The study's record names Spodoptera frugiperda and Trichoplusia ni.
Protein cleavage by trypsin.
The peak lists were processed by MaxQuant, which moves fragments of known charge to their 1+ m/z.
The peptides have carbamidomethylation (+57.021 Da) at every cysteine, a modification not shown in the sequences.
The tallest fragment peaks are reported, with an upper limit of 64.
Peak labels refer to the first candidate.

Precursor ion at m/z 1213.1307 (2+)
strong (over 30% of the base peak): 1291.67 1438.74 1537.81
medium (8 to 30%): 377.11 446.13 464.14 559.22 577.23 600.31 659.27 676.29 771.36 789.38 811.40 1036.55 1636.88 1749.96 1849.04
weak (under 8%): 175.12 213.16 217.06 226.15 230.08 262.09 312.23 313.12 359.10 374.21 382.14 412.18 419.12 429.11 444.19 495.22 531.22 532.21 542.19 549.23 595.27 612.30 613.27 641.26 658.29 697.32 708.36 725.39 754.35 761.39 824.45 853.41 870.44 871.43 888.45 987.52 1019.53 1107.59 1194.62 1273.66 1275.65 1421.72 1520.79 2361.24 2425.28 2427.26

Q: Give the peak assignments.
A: 175.12 y1+, 374.21 y3+, 600.31 y5+, 811.40 y7+, 1036.55 y9+, 1107.59 y10+, 1194.62 y11+, 1291.67 y12+, 1438.74 y13+, 1537.81 y14+, 1636.88 y15+, 1749.96 y16+, 1849.04 y17+, 230.08 b2+, 377.11 b3+, 464.14 b4+, 577.23 b5+, 676.29 b6+, 789.38 b7+, 888.45 b8+, 987.52 b9+, 1019.53 y9-NH3+, 1273.66 y12-H2O+, 1421.72 y13-NH3+, 1520.79 y14-NH3+, 313.12 b3-CH4SO+, 359.10 b3-H2O+, 446.13 b4-H2O+, 559.22 b5-H2O+, 612.30 b6-CH4SO+, 658.29 b6-H2O+, 659.27 b6-NH3+, 725.39 b7-CH4SO+, 824.45 b8-CH4SO+, 870.44 b8-H2O+, 871.43 b8-NH3+, 549.23 a5+, 761.39 a7+, 213.16 int. IV, 226.15 int. PK, 262.09 int. NM[+15.9949], 312.23 int. VLV, 412.18 int. NPEA

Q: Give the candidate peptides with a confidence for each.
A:
1. DNM[+15.9949]SIVLVVFPSAPKPNPEAQR, secure